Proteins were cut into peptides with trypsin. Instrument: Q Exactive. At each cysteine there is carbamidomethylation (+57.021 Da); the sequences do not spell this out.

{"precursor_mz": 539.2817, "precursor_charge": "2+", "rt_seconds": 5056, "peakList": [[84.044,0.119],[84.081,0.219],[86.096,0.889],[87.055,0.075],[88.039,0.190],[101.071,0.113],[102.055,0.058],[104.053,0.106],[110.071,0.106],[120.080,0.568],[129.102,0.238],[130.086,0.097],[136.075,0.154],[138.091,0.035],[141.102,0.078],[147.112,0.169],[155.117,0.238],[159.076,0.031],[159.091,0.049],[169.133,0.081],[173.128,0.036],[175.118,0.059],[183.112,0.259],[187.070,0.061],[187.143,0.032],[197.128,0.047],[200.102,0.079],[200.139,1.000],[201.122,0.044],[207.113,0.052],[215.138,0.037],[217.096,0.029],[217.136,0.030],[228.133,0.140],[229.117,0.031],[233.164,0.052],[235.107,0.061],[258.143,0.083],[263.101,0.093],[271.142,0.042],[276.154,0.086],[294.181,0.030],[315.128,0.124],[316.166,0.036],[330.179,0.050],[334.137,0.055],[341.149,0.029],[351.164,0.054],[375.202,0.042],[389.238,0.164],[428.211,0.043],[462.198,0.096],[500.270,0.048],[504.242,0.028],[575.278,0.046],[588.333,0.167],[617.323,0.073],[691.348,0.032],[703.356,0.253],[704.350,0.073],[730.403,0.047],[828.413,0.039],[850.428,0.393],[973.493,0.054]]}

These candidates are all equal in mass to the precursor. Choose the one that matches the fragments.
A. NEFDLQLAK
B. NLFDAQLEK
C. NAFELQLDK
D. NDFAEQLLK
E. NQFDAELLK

Candidate B, NLFDAQLEK.

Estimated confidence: 99%
Fragment assignments:
147.112,y1
276.154,y2
389.238,y3
588.333,y5
703.356,y6
850.428,y7
228.133,b2
375.202,b3
129.102,y1-H2O
130.086,y1-NH3
258.143,y2-H2O
500.270,y4-NH3
87.055,a1
200.139,a2
159.076,int. DA-CO
187.070,int. DA
200.102,int. AQ
235.107,int. FD-CO
263.101,int. FD
315.128,int. DAQ
334.137,int. FDA
428.211,int. DAQL
462.198,int. FDAQ
84.044,imm. E-H2O
84.081,imm. K-NH3
86.096,imm. L/I
88.039,imm. D
101.071,imm. Q
102.055,imm. E
120.080,imm. F